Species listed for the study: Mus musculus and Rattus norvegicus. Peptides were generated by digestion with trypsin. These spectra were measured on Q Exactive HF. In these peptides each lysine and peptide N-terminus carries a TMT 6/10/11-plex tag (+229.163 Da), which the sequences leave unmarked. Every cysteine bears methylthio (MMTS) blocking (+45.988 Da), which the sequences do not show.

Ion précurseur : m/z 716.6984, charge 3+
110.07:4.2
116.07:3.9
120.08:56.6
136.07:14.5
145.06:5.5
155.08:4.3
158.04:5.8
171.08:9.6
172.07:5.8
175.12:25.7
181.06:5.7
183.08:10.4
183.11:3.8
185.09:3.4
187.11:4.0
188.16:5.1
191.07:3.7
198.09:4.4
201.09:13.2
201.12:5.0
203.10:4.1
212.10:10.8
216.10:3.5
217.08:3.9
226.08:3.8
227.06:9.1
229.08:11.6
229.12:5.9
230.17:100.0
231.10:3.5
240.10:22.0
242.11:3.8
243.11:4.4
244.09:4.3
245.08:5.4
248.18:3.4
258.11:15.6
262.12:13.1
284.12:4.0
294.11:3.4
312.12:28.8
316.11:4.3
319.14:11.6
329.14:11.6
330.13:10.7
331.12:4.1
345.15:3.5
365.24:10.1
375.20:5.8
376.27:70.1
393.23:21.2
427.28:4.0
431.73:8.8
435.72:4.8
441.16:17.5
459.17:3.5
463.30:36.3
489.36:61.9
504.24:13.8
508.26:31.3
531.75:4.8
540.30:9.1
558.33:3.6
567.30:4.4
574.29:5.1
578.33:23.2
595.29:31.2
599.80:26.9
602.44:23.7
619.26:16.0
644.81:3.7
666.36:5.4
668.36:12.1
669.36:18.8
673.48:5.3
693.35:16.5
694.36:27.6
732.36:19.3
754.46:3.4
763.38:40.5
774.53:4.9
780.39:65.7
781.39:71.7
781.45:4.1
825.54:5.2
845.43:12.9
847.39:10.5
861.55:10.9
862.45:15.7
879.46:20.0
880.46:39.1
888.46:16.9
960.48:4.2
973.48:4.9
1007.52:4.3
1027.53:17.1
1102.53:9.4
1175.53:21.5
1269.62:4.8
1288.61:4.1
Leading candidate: YDSVSVFNGAVSDDSK [firm]
Mods: only the fixed ones
Calculated monoisotopic mass: 2147.0788 Da
Precursor neutral mass: 2147.073 Da
Order not fixed by the main ion series: G9-A10
Annotation: 120.08 -> Imm-F | 136.07 -> Imm-Y | 172.07 -> internal NG | 187.11 -> internal SV | 230.17 -> intact tag | 243.11 -> internal NGA | 262.12 -> internal FN | 319.14 -> internal FNG | 365.24 -> a1 | 376.27 -> y1 | 393.23 -> b1 | 463.30 -> y2 | 508.26 -> b2 | 567.30 -> a3 | 578.33 -> y3 | 595.29 -> b3 | 666.36 -> a4 | 693.35 -> y4 | 694.36 -> b4 | 763.38 -> b5-H2O | 780.39 -> y5 | 781.39 -> b5 | 862.45 -> b6-H2O | 879.46 -> y6 | 880.46 -> b6 | 1007.52 -> y8 | 1027.53 -> b7 | 1269.62 -> b10